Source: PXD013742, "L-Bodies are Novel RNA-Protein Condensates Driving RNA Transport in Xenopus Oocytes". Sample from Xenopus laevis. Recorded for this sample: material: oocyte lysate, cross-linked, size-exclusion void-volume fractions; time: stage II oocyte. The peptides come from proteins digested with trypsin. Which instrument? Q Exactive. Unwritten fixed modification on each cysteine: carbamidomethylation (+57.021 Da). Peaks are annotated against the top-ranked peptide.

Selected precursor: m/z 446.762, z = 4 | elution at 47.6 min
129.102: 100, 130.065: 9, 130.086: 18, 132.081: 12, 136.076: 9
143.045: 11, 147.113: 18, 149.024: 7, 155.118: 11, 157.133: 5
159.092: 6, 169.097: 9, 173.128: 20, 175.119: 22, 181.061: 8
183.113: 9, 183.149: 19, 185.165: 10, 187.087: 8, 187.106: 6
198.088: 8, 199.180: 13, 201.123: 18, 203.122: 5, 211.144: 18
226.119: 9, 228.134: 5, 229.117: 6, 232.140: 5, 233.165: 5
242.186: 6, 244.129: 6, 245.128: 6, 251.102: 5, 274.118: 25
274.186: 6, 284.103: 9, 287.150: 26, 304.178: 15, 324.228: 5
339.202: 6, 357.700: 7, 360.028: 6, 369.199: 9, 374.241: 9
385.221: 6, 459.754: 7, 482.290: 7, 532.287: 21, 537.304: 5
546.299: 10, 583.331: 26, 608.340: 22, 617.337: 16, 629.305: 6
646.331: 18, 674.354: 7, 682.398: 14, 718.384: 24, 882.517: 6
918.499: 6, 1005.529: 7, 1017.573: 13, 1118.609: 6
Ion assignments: y1 175.119, y4 546.299, y5 617.337, y6 718.384, y8 918.499, y8^2 459.754, y9 1005.529, y10 1118.609, a2 187.106
Matches: {"VDLKPLLSSLTANKER": "highly likely"}
PTMs: none; Matched intensity: 13%; Backbone bonds with an ion: 7 of 15; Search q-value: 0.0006; Neutral mass: 1783.019 Da; Residues whose order the peaks leave open: V1-L6, S9-L10, N13-E15